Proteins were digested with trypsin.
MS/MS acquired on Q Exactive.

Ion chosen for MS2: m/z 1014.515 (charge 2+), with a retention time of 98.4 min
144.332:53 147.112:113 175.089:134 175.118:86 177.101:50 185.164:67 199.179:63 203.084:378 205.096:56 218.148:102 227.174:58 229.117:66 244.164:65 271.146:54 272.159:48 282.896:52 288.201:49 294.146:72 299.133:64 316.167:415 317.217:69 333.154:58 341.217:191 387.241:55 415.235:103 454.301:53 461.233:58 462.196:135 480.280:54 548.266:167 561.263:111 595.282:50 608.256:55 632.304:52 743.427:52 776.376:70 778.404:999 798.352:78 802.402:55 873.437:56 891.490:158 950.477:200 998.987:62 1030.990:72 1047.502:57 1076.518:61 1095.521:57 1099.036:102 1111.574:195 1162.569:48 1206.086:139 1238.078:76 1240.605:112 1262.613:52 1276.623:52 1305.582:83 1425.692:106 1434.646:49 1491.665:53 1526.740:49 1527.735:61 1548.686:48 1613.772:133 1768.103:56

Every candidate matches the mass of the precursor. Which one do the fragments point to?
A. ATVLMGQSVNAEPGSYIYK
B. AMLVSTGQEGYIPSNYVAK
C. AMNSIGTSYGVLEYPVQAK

B
Tally of matched b and y ions: 3 for A, 14 for B and 3 for C.

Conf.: 90%
Identified fragments: 147.112 y1 +K, 218.148 y2 +A, 317.217 y3 +V, 480.280 y4 +Y, 778.404 y7 +PSN, 891.490 y8 +I, 1111.574 y10 +GY, 1240.605 y11 +E, 1425.692 y13 +GQ, 1526.740 y14 +T, 1613.772 y15 +S, 203.084 b2 +AM, 316.167 b3 +L, 415.235 b4 +V, 175.089 a2, 387.241 a4, 299.133 int(PSN), 462.196 int(PSNY), 561.263 int(PSNYV), 632.304 int(PSNYVA), 1527.735 y14 isotope